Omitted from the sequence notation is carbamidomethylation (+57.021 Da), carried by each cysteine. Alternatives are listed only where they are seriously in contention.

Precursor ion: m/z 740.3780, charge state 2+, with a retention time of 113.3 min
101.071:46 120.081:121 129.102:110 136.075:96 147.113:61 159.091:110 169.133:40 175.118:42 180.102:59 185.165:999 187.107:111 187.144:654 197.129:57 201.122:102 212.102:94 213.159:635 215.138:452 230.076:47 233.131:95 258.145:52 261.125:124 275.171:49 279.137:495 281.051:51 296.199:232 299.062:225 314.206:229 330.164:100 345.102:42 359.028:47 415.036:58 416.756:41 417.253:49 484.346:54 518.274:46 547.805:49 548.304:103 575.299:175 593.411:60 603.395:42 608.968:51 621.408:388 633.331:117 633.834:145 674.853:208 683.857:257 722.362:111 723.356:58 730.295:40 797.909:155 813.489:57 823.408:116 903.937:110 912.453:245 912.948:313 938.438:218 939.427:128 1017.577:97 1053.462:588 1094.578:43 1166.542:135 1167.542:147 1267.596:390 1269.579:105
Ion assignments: 147.113: y1; 275.171: y2; 518.274: y4; 575.299: y5; 722.362: y6; 823.408: y7; 938.438: y8; 1053.462: y9; 1166.542: y10; 1267.596: y11; 213.159: b2; 314.206: b3; 129.102: y1-H2O; 258.145: y2-NH3; 296.199: b3-H2O; 185.165: a2; 187.144: internal-TI-CO; 197.129: internal-TI-H2O; 201.122: internal-VT; 215.138: internal-TI; 330.164: internal-TID; 101.071: imm(Q); 120.081: imm(F); 159.091: imm(W); 1167.542: y10 M+1
Match: LVTIDDTFGGWQK (confidence 99%)
Calculated monoisotopic mass: 1478.7405 Da
Error: +0.6 ppm
Share of listed intensity explained: 57%
Bond coverage: 10 of 12
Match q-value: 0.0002
Measured neutral mass: 1478.741 Da
Order taken from the database: L1-V2, G10-W11

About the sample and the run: Protein cleavage by trypsin. Acquired on Q Exactive HF with HCD.